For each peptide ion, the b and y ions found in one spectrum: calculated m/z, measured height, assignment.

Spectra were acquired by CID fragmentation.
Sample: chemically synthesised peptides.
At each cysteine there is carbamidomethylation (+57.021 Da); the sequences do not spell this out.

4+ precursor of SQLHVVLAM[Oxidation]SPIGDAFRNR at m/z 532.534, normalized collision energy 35
<566.7965, 100> y10++
<523.2805, 69> y9++
<640.3142, 64> y11++
<445.2630, 43> y3
<498.2708, 42> b9++
<424.7531, 40> b8++
<349.1894, 30> y9+++
<675.8328, 30> y12++
<450.8910, 27> y12+++
<638.0123, 23> y17+++
<418.2121, 23> y7++
<664.3777, 23> b6
<777.4617, 22> b7
<488.5856, 21> y13+++
<332.1879, 21> y5++
<427.2119, 17> y11+++
<389.2345, 17> b7++
<389.7014, 17> y6++
<848.4988, 15> b8
<378.2001, 13> y10+++
<778.3954, 13> y6
<466.2408, 13> b4
<474.7541, 13> y8++
<521.6085, 12> y14+++
<732.3748, 12> y13++
<732.8794, 12> b14++
<541.7868, 8> b10++
<216.0979, 6> b2
<565.3093, 6> b5
<590.3132, 6> b11++
<554.6312, 5> y15+++
<600.3176, 5> y16+++
<680.6984, 5> y18+++
<1082.5663, 4> b10
<592.3314, 4> y4
<646.8552, 4> b12++
<329.1819, 3> b3
<663.3685, 3> y5
<831.4432, 3> y15++
<175.1190, 3> y1
<289.1619, 3> y2
<283.1583, 3> b5++
<675.3659, 3> b13++
<835.4169, 3> y7
<995.5342, 3> b9
<899.9727, 2> y16++
<781.9090, 2> y14++
<260.1367, 2> y6+++
<223.1351, 1> y3++
<316.8385, 1> y8+++
<279.1438, 1> y7+++
<768.3979, 1> b15++
<198.1153, 1> y4+++
<1045.5537, 1> y9
<1292.7031, 1> b12

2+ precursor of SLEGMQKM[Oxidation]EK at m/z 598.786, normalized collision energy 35
<498.7281, 100> y8++
<867.4063, 87> y7
<434.2068, 55> y7++
<996.4489, 39> y8
<1050.4595, 24> b9
<679.3444, 23> y5
<551.2858, 22> y4
<423.1908, 21> y3
<555.2701, 20> y9++
<201.1234, 19> b2
<810.3848, 12> y6
<921.4169, 9> b8
<330.1660, 8> b3
<774.3815, 8> b7
<646.2865, 7> b6
<276.1554, 7> y2
<518.2279, 6> b5
<387.1874, 5> b4
<525.7333, 5> b9++
<405.6960, 3> y6++
<461.2121, 1> b8++
<340.1758, 1> y5++

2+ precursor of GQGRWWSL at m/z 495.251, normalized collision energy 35
<771.3685, 100> b6
<466.7405, 94> y7++
<429.7039, 79> b7++
<804.4152, 65> y6
<219.1339, 42> y2
<858.4006, 31> b7
<585.2892, 19> b5
<399.2099, 15> b4
<186.0873, 14> b2
<405.2133, 12> y3
<386.1879, 10> b6++
<374.2005, 8> y5++
<591.2925, 6> y4
<243.1088, 4> b3
<747.3937, 4> y5
<402.7112, 2> y6++
<293.1483, 1> b5++
<200.1086, 1> b4++
<932.4737, 1> y7

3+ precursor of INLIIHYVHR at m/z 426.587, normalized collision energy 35
<582.8354, 100> y9++
<574.3096, 51> y4
<412.7299, 46> y6++
<469.2720, 41> y7++
<228.1343, 31> b2
<356.1879, 12> y5++
<341.2183, 12> b3
<411.2463, 7> y3
<552.3217, 3> b9++
<312.1779, 3> y2
<711.3685, 3> y5
<352.7263, 3> b6++
<454.3024, 3> b4
<175.1190, 2> y1
<287.6584, 2> y4++
<824.4526, 2> y6
<704.4454, 1> b6
<567.3865, 1> b5
<434.2580, 1> b7++
<483.7922, 1> b8++
<937.5366, 1> y7
<156.5926, 1> y2++
<966.5771, 1> b8
<867.5087, 1> b7
<206.1268, 1> y3++

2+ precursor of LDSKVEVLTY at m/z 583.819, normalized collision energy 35
<884.5088, 100> b8
<283.1288, 69> y2
<985.5565, 65> b9
<771.4247, 65> b7
<493.2819, 64> b9++
<396.2129, 31> y3
<672.3563, 23> b6
<182.0812, 23> y1
<938.5193, 22> y8
<495.2813, 13> y4
<543.3137, 9> b5
<229.1183, 9> b2
<442.7580, 8> b8++
<444.2453, 8> b4
<624.3239, 6> y5
<723.3923, 4> y6
<426.2473, 4> y7++
<851.4873, 3> y7
<1053.5463, 2> y9
<316.1503, 1> b3
<386.2160, 1> b7++
<527.2768, 1> y9++

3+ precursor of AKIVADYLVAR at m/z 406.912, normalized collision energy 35
<345.2245, 100> y3
<437.7553, 62> b8++
<246.1561, 30> y2
<458.3085, 29> y4
<761.4192, 24> b7
<381.2133, 21> b7++
<229.6579, 13> y4++
<487.2895, 12> b9++
<311.1896, 12> y5++
<598.3559, 10> b6
<874.5033, 8> b8
<173.1159, 6> y3++
<299.6816, 5> b6++
<368.7030, 4> y6++
<510.2979, 4> y9++
<621.3719, 3> y5
<483.3289, 3> b5
<412.2918, 2> b4
<200.1394, 2> b2
<175.1190, 2> y1
<522.8080, 1> b10++
<453.7558, 1> y8++
<242.1681, 1> b5++
<313.2234, 1> b3
<574.3453, 1> y10++
<736.3988, 1> y6
<807.4359, 1> y7
<157.1153, 1> b3++
<973.5717, 1> b9

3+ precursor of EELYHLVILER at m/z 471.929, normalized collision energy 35
<530.3297, 100> y4
<521.8058, 56> y8++
<417.2456, 46> y3
<578.3478, 28> y9++
<265.6685, 26> y4++
<440.2742, 23> y7++
<304.1616, 12> y2
<209.1264, 5> y3++
<175.1190, 5> y1
<629.3981, 3> y5
<315.2027, 2> y5++
<259.0925, 2> b2
<442.7292, 1> b7++
<371.7447, 1> y6++
<372.1765, 1> b3
<742.4822, 1> y6
<620.3346, 1> b10++
<393.1951, 1> b6++
<499.2713, 1> b8++
<642.8691, 1> y10++
<555.8134, 1> b9++
<336.6530, 1> b5++
<672.2988, 1> b5
<785.3828, 1> b6
<884.4512, 1> b7
<879.5411, 1> y7
<997.5353, 1> b8
<535.2399, 1> b4
<152.5844, 1> y2++
<1042.6044, 1> y8

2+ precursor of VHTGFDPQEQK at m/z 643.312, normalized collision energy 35
<629.3253, 100> y5
<1049.4899, 84> y9
<657.2991, 46> b6
<237.1346, 42> b2
<948.4421, 33> y8
<593.7780, 27> y10++
<1011.4531, 11> b9
<338.1823, 11> b3
<744.3522, 9> y6
<542.2722, 7> b5
<1139.5116, 6> b10
<891.4207, 6> y7
<275.1714, 4> y2
<882.4105, 3> b8
<570.2595, 3> b10++
<404.2140, 3> y3
<395.2037, 3> b4
<525.2485, 3> y9++
<506.2302, 2> b9++
<474.7247, 1> y8++
<329.1532, 1> b6++
<532.2725, 1> y4
<315.1663, 1> y5++
<754.3519, 1> b7
<446.2140, 1> y7++

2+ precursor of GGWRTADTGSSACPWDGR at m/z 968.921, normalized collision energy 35
<1705.7024, 100> b16
<744.3423, 93> b7
<1193.5004, 85> y11
<702.8017, 19> b14++
<1307.5433, 14> b13
<861.3672, 14> y7
<902.4115, 13> b9
<881.8655, 13> b17++
<948.3992, 10> y8
<790.3301, 9> y6
<457.2306, 7> b4
<630.2994, 6> y5
<1092.4528, 6> y10
<1480.6122, 5> y14
<1308.5273, 5> y12
<1035.4313, 5> y9
<629.3154, 5> b6
<347.1674, 4> y3
<1147.5127, 4> b12
<853.3548, 4> b16++
<690.2859, 3> y13++
<1762.7238, 3> b17
<558.2783, 3> b5
<1076.4756, 3> b11
<989.4435, 3> b10
<301.1295, 2> b3
<1590.6754, 2> b15
<654.2753, 2> b13++
<654.7673, 2> y12++
<1379.5645, 2> y13
<574.2599, 2> b12++
<597.2538, 1> y11++
<533.2466, 1> y4
<495.2254, 1> b10++

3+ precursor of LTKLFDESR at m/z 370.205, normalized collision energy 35
<498.2614, 100> y8++
<447.7376, 51> y7++
<391.1936, 13> y3
<359.7103, 12> b6++
<262.1510, 12> y2
<215.1390, 11> b2
<506.2205, 11> y4
<766.3730, 6> y6
<302.1969, 3> b5++
<327.1481, 3> y5++
<253.6139, 3> y4++
<653.2889, 3> y5
<424.2316, 2> b7++
<603.3865, 2> b5
<343.2340, 2> b3
<456.3181, 1> b4
<175.1190, 1> y1
<196.1004, 1> y3++
<718.4134, 1> b6
<383.6901, 1> y6++
<228.6627, 1> b4++
<131.5791, 1> y2++

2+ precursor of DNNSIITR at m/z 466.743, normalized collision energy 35
<389.2507, 100> y3
<703.4097, 57> y6
<502.3347, 48> y4
<276.1666, 43> y2
<589.3668, 43> y5
<230.0771, 29> b2
<431.1521, 25> b4
<544.2361, 21> b5
<657.3203, 10> b6
<175.1190, 10> y1
<344.1201, 10> b3
<758.3679, 5> b7
<352.2085, 5> y6++
<409.2299, 4> y7++
<295.1870, 1> y5++
<817.4526, 1> y7